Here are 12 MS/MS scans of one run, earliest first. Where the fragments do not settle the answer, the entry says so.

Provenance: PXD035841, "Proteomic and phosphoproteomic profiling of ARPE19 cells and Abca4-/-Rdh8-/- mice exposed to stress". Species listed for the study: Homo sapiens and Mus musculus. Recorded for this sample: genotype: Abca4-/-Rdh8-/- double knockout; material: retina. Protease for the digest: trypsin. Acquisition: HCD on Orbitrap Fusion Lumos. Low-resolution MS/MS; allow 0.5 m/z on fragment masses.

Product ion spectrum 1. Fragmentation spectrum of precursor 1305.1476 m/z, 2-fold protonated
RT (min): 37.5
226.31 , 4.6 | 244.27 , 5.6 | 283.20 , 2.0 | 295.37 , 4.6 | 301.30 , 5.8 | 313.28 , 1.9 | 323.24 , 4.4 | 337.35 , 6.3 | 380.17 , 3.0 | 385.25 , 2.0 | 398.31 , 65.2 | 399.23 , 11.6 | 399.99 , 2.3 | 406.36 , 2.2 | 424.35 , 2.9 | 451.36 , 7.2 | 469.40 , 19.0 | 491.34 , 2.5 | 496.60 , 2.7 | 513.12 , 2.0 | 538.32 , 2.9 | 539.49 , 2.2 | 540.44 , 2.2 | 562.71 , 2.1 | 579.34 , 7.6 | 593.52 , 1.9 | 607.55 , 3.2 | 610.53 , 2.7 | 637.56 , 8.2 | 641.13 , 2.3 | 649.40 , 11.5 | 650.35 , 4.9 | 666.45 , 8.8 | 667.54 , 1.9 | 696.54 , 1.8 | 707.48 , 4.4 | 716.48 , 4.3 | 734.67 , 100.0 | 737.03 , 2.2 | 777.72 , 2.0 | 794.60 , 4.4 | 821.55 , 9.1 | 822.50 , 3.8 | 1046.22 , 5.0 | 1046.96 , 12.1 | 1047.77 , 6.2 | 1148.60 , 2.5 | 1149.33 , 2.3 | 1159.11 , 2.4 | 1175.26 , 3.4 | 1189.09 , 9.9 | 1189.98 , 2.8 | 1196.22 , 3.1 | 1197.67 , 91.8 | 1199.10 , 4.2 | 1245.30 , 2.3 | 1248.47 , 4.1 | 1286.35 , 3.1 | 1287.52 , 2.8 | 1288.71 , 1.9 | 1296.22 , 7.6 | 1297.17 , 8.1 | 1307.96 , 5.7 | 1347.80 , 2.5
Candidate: GGTPPQQQQQQQQQPGASPPAAPGPK at M+1 [low, 50%]; GGTPPQQQQQQQQQ(+0.98)PGASPPAAPGPK [very low, 10%]; GGTPPQQQQQQ(+0.98)QQQPGASPPAAPGPK [very low, 5%]; GGTPPQQQQQ(+0.98)QQQQPGASPPAAPGPK [very low, 5%]
Labelled peaks (top candidate): 226.31 [y2-H2O] | 244.27 [y2] | 283.20 [y3-H2O] | 295.37 [b4-H2O] | 301.30 [y3] | 313.28 [b4] | 398.31 [y4] | 399.23 [y4 M+1] | 451.36 [y5-H2O] | 469.40 [y5] | 538.32 [b6] | 540.44 [y6] | 637.56 [y7] | 649.40 [b7-NH3] | 650.35 [b7-NH3 M+1] | 666.45 [b7] | 667.54 [b7 M+1] | 734.67 [y8] | 794.60 [b8] | 821.55 [y9] | 822.50 [y9 M+1]

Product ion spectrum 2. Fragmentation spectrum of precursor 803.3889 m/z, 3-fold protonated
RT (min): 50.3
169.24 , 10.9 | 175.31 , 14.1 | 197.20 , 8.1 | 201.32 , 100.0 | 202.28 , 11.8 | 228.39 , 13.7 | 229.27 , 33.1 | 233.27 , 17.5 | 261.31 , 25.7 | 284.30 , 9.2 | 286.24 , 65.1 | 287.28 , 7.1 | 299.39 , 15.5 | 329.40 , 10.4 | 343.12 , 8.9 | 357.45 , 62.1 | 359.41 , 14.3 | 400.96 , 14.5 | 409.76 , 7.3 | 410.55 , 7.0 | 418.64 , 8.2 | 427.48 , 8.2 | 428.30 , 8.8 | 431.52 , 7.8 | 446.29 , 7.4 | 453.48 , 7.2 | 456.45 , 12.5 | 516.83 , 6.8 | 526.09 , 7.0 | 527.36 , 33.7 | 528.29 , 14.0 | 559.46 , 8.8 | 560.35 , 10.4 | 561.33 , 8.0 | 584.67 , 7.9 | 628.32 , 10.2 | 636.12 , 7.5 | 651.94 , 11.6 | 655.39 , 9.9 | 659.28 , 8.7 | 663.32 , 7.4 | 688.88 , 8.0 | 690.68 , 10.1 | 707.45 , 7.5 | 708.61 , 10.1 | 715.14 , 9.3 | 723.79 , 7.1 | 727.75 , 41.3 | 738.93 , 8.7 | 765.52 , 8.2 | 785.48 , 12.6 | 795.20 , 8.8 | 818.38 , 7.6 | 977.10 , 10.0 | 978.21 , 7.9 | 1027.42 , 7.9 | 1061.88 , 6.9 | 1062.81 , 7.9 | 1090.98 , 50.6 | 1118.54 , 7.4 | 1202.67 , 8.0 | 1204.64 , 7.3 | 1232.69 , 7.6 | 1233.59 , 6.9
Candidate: DLGAVAQVHAEN(+0.98)GDIVEEEQKR [high, 90%]
Monoisotopic mass: 2407.1615 Da; Explained intensity: 61%; Bond coverage: 14 of 21
Labelled peaks: 175.31 [y1] | 201.32 [a2] | 229.27 [b2] | 286.24 [b3] | 329.40 [a4] | 357.45 [b4] | 409.76 [y6^2] | 428.30 [a5] | 431.52 [y3] | 446.29 [b9^2] | 456.45 [b5] | 527.36 [b6] | 528.29 [b6 M+1] | 560.35 [y4] | 628.32 [y16^3] | 651.94 [y17^3] | 655.39 [b7] | 659.28 [y11^2] | 708.61 [y19^3] | 715.14 [y12-H2O^2] | 727.75 [y20^3] | 765.52 [y21^3] | 818.38 [y6] | 977.10 [y17^2] | 1090.98 [y20^2] | 1202.67 [y10]

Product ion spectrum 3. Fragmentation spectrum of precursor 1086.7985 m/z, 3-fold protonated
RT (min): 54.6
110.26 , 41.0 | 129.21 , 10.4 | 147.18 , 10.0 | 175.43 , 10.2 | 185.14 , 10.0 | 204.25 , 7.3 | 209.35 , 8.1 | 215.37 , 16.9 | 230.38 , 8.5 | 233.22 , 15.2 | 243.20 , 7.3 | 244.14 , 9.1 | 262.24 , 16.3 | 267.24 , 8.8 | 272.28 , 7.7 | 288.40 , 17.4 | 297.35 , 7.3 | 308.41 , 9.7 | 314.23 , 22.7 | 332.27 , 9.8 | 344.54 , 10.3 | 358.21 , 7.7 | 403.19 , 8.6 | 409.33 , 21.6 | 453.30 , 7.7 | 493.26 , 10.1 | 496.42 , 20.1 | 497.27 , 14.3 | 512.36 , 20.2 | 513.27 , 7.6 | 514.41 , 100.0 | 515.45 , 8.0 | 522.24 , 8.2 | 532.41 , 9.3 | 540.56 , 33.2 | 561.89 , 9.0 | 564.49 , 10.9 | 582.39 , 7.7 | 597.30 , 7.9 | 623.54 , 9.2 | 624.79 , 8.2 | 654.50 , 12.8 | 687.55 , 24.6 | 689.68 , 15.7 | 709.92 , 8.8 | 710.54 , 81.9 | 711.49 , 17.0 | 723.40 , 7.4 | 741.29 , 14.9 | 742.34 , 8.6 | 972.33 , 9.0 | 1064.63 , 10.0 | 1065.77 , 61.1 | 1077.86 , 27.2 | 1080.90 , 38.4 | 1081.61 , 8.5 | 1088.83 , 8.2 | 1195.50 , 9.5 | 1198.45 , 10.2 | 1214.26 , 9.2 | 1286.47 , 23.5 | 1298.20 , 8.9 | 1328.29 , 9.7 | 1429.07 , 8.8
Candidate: MTVAHM(+15.99)WFDNQ(+0.98)IHEADTTEDQSGTSFDK [low, 40%]; MTVAHM(+15.99)WFDN(+0.98)QIHEADTTEDQSGTSFDK [very low, 30%]; MTVAHM(+15.99)WFDNQIHEADTTEDQSGTSFDK at M+1 [very low, 25%]
Labelled peaks (top candidate): 110.26 [immonium H] | 129.21 [y1-H2O] | 147.18 [y1] | 215.37 [b2-H2O] | 233.22 [b2] | 262.24 [y2] | 314.23 [b3-H2O] | 332.27 [b3] | 344.54 [b6^2] | 403.19 [b4] | 409.33 [y3] | 496.42 [y4] | 512.36 [a5] | 522.24 [b5-H2O] | 540.56 [b5] | 597.30 [y5] | 654.50 [y6] | 687.55 [b6] | 723.40 [y7-H2O] | 741.29 [y7 or y20-H2O^3] | 1064.63 [b18-H2O^2] | 1080.90 [precursor-H2O^3] | 1195.50 [b20^2] | 1429.07 [y24^2]

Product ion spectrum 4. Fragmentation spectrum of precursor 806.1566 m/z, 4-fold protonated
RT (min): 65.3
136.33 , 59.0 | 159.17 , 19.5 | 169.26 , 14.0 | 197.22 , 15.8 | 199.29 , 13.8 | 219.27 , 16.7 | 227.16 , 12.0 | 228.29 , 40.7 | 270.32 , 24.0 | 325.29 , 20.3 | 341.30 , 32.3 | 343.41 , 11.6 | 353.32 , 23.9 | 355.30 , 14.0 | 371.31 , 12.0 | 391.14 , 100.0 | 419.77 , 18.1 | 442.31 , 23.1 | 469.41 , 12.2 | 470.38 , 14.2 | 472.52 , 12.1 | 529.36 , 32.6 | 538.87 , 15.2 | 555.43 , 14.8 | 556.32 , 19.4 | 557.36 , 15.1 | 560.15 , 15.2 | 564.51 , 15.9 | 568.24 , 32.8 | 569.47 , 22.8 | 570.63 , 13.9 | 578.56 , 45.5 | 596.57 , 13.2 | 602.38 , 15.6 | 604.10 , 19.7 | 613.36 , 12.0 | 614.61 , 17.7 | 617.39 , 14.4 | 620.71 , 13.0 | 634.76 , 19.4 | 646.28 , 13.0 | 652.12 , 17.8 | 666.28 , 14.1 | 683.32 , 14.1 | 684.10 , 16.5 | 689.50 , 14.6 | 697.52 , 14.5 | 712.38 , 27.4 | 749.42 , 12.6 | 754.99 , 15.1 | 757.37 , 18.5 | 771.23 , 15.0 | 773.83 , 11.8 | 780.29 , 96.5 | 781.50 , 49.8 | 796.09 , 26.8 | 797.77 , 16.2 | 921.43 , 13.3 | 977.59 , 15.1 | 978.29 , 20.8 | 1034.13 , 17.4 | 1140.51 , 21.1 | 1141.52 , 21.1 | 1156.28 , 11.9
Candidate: LGVTADDVK(+43.01)NVIIWGNHSSTQYPDVNHAK [moderate, 80%]
Labelled peaks: 136.33 [immonium Y] | 159.17 [immonium W] | 270.32 [b3] | 355.30 [y3] | 371.31 [b4] | 391.14 [y7^2] | 442.31 [b5] | 469.41 [y4] | 568.24 [y5] | 578.56 [b11^2] | 614.61 [y16^3] | 634.76 [b12^2] | 652.12 [y17^3] | 666.28 [y6-NH3] | 683.32 [y6] | 771.23 [b8] | 780.29 [y7] | 977.59 [y17^2] | 1034.13 [y18^2] | 1140.51 [y20^2 or b21^2]

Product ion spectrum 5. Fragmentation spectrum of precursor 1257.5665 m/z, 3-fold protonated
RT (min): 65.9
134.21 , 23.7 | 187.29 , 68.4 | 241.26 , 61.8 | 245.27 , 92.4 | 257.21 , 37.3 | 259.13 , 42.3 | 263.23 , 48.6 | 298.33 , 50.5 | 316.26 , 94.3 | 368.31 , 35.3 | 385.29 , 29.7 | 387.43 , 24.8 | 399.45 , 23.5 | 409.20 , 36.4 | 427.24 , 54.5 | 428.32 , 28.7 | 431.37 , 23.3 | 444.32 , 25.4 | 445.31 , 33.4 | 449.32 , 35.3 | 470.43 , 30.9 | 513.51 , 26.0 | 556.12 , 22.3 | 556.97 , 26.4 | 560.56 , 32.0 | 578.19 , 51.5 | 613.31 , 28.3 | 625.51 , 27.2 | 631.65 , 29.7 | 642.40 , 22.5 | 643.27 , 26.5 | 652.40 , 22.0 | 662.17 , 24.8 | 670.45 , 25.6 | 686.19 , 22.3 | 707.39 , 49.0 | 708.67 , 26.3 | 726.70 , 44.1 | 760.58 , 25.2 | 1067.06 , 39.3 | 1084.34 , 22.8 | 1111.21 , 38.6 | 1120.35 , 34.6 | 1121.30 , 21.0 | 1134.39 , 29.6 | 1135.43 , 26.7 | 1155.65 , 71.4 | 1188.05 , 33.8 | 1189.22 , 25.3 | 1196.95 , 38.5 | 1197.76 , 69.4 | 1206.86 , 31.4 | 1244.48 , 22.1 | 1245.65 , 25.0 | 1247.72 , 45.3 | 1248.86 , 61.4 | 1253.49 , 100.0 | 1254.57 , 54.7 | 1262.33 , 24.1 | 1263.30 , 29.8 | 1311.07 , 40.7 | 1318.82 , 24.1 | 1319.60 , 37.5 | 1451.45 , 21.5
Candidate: AAC(+57.02)EQLHQQQQQQQEETTAATLLLQGEEEGEED at M+1 [low, 40%]; AAC(+57.02)EQLHQ(+0.98)QQQQQQEETTAATLLLQGEEEGEED [very low, 10%]; AAC(+57.02)EQLHQQ(+0.98)QQQQQEETTAATLLLQGEEEGEED [very low, 10%]; AAC(+57.02)EQ(+0.98)LHQQQQQQQEETTAATLLLQGEEEGEED [very low, 5%]
Labelled peaks (top candidate): 134.21 [y1] | 263.23 [y2] | 431.37 [y4-H2O] | 449.32 [y4] | 578.19 [y5] | 662.17 [b11^2] | 707.39 [y6] | 1084.34 [b18^2] | 1134.39 [y10] | 1135.43 [y10 M+1] | 1247.72 [y11] | 1262.33 [b22^2] | 1318.82 [b23^2]

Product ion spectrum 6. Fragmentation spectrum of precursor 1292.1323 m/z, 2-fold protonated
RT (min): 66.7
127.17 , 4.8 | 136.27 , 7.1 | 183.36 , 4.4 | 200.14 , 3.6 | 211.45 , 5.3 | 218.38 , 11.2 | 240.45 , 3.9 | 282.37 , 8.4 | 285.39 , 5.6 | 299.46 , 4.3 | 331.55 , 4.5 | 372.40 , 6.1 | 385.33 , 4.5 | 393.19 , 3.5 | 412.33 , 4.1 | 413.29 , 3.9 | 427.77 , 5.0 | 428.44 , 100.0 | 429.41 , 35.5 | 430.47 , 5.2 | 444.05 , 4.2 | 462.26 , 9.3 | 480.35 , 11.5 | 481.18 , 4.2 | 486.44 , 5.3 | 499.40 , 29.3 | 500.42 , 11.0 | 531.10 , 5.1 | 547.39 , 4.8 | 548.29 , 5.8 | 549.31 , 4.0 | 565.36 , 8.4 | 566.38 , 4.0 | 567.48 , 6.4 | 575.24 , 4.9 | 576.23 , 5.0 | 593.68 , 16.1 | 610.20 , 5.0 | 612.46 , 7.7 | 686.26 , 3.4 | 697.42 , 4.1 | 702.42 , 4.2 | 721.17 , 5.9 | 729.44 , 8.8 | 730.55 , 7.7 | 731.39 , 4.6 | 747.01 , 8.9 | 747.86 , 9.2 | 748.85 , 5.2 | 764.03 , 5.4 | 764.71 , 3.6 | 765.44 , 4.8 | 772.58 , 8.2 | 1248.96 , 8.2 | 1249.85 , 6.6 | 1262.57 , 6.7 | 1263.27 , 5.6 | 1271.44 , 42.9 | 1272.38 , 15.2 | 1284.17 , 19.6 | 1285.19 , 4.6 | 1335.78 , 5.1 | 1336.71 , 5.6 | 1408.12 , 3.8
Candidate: YDNSLK(+43.01)IVSNASC(+57.02)TTNC(+57.02)LAPLAK [high, 90%]
Monoisotopic mass: 2582.2469 Da; Explained intensity: 46%; Bond coverage: 10 of 22
Labelled peaks: 218.38 [y2] | 331.55 [y3] | 393.19 [b3] | 428.44 [y4] | 429.41 [y4 M+1] | 462.26 [b4-H2O] | 480.35 [b4] | 481.18 [b4 M+1] | 499.40 [y5] | 500.42 [y5 M+1] | 565.36 [a5] | 593.68 [b5] | 612.46 [y6] | 764.71 [b6] | 772.58 [y7] | 1248.96 [y11 or b11]

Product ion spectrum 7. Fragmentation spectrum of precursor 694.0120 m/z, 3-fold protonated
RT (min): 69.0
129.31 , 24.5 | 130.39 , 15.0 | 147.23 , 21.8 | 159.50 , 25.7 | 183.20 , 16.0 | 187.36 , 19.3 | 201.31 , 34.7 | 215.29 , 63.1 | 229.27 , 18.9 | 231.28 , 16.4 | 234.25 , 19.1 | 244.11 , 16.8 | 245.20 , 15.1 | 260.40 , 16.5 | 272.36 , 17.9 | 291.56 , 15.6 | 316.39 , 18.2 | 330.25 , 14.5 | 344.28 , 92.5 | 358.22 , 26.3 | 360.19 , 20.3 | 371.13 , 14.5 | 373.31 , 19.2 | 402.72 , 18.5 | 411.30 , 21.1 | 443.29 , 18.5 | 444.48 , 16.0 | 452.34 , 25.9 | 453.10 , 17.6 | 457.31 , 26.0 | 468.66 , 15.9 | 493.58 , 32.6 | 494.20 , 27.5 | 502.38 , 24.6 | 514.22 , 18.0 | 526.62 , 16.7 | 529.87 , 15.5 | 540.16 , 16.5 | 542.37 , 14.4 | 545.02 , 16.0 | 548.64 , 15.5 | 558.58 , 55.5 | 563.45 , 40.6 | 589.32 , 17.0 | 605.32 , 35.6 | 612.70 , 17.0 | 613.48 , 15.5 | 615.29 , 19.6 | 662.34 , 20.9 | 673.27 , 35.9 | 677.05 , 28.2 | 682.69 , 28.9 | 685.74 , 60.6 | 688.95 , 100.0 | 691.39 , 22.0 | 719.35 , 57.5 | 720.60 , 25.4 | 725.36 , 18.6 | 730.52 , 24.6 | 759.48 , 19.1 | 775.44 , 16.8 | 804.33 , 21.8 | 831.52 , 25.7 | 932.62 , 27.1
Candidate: EK(+43.01)GADFLVTEVENGGSLGSK [high, 85%]
Monoisotopic mass: 2079.0120 Da; Explained intensity: 28%; Bond coverage: 9 of 19
Labelled peaks: 147.23 [y1] | 215.29 [b4^2] | 234.25 [y2] | 330.25 [a3] | 358.22 [b3] | 402.72 [b7^2] | 411.30 [b4-H2O] | 452.34 [b8^2] | 558.58 [b10-H2O^2] | 589.32 [y12^2] | 605.32 [y7] | 673.27 [b6-H2O] | 691.39 [b6] | 719.35 [y8] | 804.33 [b7]

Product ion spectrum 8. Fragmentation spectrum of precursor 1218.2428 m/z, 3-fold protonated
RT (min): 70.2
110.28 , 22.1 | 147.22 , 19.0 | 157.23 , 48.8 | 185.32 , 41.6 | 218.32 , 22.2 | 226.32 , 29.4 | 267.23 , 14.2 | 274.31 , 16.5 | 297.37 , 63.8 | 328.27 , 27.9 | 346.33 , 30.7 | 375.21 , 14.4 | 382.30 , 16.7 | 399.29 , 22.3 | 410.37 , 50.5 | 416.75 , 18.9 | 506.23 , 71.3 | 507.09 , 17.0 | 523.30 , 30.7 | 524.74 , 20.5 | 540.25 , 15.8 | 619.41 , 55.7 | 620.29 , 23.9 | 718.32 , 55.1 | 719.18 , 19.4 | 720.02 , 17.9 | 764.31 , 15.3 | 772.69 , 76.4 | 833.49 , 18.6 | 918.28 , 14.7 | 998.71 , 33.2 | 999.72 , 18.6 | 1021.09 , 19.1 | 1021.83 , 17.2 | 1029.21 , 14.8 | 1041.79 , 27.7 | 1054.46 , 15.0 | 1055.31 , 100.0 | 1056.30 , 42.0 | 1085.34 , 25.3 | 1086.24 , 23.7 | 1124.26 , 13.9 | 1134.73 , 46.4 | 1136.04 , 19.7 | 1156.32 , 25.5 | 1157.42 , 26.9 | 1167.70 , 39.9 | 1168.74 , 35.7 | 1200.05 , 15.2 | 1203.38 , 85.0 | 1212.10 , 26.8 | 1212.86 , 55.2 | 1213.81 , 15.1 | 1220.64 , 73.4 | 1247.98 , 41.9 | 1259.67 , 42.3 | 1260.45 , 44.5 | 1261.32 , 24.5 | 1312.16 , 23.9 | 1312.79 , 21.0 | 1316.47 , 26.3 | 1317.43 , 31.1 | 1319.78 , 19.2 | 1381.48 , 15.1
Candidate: AIVDC(+57.02)GFEHPSEVQHEC(+57.02)IPQAILGMDVLC(+57.02)QAK at M+1 [high, 85%]
Monoisotopic mass: 3650.6990 Da; Explained intensity: 54%; Bond coverage: 16 of 31
Labelled peaks: 110.28 [immonium H] | 147.22 [y1] | 157.23 [a2] | 185.32 [b2] | 218.32 [y2] | 328.27 [y3-H2O] | 346.33 [y3] | 382.30 [b7^2 or b4-NH3] | 399.29 [b4] | 506.23 [y4] | 507.09 [y4 M+1] | 619.41 [y5] | 620.29 [y5 M+1] | 718.32 [y6] | 719.18 [y6 M+1] | 772.69 [y14^2] | 833.49 [y7] | 998.71 [b17^2] | 1021.83 [y9] | 1055.31 [b18^2] | 1085.34 [y28^3] | 1134.73 [y10] | 1167.70 [b20^2] | 1203.38 [b21^2] | 1212.10 [precursor-H2O^3] | 1247.98 [y11] | 1259.67 [b22^2] | 1312.16 [y23^2] | 1316.47 [b23^2]

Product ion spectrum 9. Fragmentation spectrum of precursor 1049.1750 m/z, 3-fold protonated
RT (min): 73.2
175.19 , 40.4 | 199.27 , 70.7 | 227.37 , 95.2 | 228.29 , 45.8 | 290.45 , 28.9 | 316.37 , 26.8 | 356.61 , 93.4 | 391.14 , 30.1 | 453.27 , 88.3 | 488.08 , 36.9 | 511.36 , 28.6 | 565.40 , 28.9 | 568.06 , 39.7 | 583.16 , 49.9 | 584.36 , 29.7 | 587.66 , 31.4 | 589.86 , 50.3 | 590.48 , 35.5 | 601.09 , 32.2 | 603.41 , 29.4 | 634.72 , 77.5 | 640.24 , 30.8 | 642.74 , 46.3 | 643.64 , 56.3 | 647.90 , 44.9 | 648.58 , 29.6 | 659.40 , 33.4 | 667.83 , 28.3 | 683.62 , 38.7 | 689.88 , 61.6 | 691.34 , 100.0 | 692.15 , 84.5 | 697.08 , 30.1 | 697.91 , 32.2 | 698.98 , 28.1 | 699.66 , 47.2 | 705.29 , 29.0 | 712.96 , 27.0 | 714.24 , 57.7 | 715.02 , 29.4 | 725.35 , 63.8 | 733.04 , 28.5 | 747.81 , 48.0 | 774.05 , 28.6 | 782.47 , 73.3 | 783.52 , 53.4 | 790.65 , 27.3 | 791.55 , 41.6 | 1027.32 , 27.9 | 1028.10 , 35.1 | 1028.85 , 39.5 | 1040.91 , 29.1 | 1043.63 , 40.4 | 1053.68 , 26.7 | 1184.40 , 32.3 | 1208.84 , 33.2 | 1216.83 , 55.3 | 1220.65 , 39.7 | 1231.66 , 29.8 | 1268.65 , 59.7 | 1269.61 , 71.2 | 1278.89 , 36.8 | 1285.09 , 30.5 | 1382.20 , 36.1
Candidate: LLEMNLMHAPQVADAILGNQM(+15.99)FTHYDR at M+1 [low, 50%]; LLEMNLMHAPQ(+0.98)VADAILGNQM(+15.99)FTHYDR [very low, 15%]; LLEMNLMHAPQVADAILGN(+0.98)QM(+15.99)FTHYDR [very low, 10%]; LLEMNLMHAPQVADAILGNQ(+0.98)M(+15.99)FTHYDR [very low, 10%]
Labelled peaks (top candidate): 175.19 [y1] | 199.27 [a2] | 227.37 [b2 or y3^2] | 290.45 [y2] | 453.27 [y3] | 590.48 [y4] | 691.34 [y5] | 714.24 [b6] | 725.35 [b13^2] | 782.47 [b14^2] | 791.55 [y13^2] | 1053.68 [b9]

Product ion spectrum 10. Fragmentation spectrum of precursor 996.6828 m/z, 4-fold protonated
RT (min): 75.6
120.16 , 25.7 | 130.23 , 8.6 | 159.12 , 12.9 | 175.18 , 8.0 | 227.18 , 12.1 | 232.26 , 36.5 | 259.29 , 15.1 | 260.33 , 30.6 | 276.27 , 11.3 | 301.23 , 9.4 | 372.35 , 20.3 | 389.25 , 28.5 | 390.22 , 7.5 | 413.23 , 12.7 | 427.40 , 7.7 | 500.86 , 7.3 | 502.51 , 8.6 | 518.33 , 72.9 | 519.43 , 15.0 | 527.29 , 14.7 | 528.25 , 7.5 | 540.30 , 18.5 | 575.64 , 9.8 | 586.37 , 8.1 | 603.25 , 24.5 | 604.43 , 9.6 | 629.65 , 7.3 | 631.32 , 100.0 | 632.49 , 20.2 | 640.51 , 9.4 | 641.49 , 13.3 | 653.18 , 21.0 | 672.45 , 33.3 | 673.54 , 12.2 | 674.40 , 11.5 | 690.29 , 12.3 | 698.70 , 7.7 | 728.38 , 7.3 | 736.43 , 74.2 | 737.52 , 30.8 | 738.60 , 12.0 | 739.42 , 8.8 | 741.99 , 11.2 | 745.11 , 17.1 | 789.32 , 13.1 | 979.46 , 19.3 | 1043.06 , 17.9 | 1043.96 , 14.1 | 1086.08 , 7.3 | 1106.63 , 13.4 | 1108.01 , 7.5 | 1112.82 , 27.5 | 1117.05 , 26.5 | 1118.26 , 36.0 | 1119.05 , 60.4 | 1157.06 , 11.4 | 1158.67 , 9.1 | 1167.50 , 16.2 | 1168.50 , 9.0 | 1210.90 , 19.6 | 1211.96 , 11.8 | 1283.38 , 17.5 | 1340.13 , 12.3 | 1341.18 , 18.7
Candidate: C(+57.02)VEELPEWNFDGSSTFQSEGSN(+0.98)SDMYLHPVAM(+15.99)FR [moderate, 65%]
Labelled peaks: 120.16 [immonium F] | 159.12 [immonium W] | 175.18 [y1] | 232.26 [a2] | 260.33 [b2] | 389.25 [b3] | 390.22 [b3 M+1] | 518.33 [b4] | 519.43 [b4 M+1] | 540.30 [y4] | 631.32 [b5] | 632.49 [b5 M+1] | 698.70 [y11^2] | 728.38 [b6] | 736.43 [y6] | 737.52 [y6 M+1] | 741.99 [y12^2] | 745.11 [y19^3] | 979.46 [y17^2] | 1086.08 [y28^3] | 1108.01 [y19-H2O^2] | 1117.05 [y19^2] | 1158.67 [y20-H2O^2] | 1167.50 [y20^2] | 1210.90 [y21^2] | 1283.38 [y23^2]

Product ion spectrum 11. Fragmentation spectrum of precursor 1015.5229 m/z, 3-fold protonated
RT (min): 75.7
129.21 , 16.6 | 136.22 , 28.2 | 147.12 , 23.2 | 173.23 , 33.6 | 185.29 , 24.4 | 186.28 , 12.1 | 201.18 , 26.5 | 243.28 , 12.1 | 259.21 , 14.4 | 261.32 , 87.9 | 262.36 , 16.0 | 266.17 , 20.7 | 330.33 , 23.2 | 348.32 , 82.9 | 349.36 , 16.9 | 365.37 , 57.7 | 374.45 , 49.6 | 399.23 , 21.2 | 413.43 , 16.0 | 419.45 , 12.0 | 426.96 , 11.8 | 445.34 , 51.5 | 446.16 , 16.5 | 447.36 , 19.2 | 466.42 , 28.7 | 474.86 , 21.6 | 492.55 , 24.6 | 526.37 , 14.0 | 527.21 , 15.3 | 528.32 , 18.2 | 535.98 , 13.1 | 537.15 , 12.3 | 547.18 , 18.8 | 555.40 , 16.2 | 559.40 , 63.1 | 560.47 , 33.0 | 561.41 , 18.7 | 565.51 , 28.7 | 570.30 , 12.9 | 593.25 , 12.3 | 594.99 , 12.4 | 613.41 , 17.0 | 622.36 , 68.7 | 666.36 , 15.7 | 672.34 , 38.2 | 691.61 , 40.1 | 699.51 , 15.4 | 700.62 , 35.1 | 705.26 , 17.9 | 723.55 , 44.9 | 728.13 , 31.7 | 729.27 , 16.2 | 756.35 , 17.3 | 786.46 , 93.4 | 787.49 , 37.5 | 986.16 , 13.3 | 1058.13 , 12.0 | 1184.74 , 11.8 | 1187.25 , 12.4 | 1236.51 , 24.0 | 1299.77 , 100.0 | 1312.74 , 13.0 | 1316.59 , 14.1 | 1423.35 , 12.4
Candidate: TVPPAVTGVTFLSGGQSEEEASIN(+0.98)LNAINK [moderate, 65%]; TVPPAVTGVTFLSGGQSEEEASINLNAINK at M+1 [very low, 10%]
Labelled peaks (top candidate): 129.21 [y1-H2O] | 147.12 [y1] | 173.23 [a2] | 201.18 [b2] | 243.28 [y2-H2O] | 261.32 [y2] | 374.45 [y3] | 445.34 [y4] | 446.16 [y4 M+1] | 466.42 [b5] | 559.40 [y5] | 565.51 [b6] | 666.36 [b7] | 672.34 [y6] | 723.55 [b8] | 1187.25 [b24^2] | 1299.77 [a14 or y12-NH3]

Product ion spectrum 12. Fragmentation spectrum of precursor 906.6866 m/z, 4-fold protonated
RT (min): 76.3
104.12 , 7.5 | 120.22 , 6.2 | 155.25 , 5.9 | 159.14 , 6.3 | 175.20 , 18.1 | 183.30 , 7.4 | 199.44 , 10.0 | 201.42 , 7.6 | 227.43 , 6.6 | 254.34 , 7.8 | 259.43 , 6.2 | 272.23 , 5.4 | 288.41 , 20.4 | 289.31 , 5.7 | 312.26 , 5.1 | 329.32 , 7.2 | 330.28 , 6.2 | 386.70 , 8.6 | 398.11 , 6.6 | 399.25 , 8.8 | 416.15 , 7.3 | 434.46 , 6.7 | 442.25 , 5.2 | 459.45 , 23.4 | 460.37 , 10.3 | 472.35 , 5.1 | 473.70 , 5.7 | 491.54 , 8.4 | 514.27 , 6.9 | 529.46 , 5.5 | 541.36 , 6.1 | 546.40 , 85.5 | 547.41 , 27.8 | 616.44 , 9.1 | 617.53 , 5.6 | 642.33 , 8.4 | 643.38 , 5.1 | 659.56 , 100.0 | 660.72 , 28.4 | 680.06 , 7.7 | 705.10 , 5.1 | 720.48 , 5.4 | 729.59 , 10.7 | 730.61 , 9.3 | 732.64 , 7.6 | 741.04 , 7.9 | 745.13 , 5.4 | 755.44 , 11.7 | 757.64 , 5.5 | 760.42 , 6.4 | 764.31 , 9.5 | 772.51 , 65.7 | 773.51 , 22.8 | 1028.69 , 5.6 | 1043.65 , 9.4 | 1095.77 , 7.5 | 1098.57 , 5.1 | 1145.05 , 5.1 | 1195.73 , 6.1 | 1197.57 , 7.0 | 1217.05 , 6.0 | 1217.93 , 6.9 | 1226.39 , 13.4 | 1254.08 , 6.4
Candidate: EAESC(+57.02)DC(+57.02)LQGFQLTHSLGGGTGSGMGTLLISK(+43.01)IR [very low, 20%]; EAESC(+57.02)DC(+57.02)LQGFQLTHSLGGGTGSGMGTLLLSK(+43.01)IR [very low, 20%]
The I/L forms fit the peaks equally well.
Labelled peaks (top candidate): 104.12 [immonium M] | 120.22 [immonium F] | 175.20 [y1] | 288.41 [y2] | 312.26 [b3-H2O] | 386.70 [y6^2] | 399.25 [b4-H2O] | 442.25 [y3-NH3] | 459.45 [y3] | 529.46 [y4-NH3] | 546.40 [y4] | 547.41 [y4 M+1] | 616.44 [y11^2] | 642.33 [y5-NH3] | 659.56 [y5] | 660.72 [y5 M+1] | 755.44 [y6-NH3] | 772.51 [y6] | 773.51 [y6 M+1] | 1043.65 [y9 or y21^2]